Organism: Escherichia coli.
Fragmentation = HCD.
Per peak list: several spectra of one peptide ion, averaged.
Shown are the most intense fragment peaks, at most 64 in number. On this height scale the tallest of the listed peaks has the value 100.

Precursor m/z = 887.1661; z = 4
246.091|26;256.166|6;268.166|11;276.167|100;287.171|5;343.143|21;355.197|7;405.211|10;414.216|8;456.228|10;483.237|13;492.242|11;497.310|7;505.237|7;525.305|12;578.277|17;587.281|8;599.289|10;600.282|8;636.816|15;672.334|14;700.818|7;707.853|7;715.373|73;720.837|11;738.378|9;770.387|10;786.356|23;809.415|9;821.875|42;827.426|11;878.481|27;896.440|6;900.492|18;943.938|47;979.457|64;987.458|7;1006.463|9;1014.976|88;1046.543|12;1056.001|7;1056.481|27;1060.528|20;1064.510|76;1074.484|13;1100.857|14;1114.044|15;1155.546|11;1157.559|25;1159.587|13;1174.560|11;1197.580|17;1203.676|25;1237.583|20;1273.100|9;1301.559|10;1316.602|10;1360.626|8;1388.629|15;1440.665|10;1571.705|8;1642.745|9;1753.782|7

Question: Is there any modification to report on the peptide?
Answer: The answer is yes: carbamidomethylation on C13 and carbamidomethylation on C26.

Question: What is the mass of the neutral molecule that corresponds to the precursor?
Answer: 3544.635 Da, where the mass equals 4 times (m/z − 1.00728).

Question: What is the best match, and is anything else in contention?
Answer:
  NMPIGSGLGSSAC[+57.0215]SVVAALMAMNEHC[+57.0215]GKPLNDTR | 0.99

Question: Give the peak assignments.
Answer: b_2 at 246.091, AAL internal at 256.166, PIG internal at 268.166, y_2 at 276.167, b_3 at 343.143, PIGS internal at 355.197, b_4 at 456.228, y_4 at 505.237, PIGSGL internal at 525.305, y_10^2 at 599.289, b_6 at 600.282, y_6 at 715.373, y_12^2 at 720.837, b_8 at 770.387, y_13^2 at 786.356, y_14^2 at 821.875, y_8 at 900.492, y_16^2 at 943.938, y_17^2 at 979.457, y_18-NH3^2 at 1006.463, y_18^2 at 1014.976, y_19-NH3^2 at 1056.001, y_9 at 1060.528, y_19^2 at 1064.510, y_32^3 at 1100.857, y_20^2 at 1114.044, y_21^2 at 1157.559, y_10 at 1197.580, y_22^2 at 1237.583, y_23^2 at 1273.100, b_14-H2O at 1301.559, y_24^2 at 1316.602, y_26^2 at 1388.629, y_12 at 1440.665, y_13 at 1571.705, y_14 at 1642.745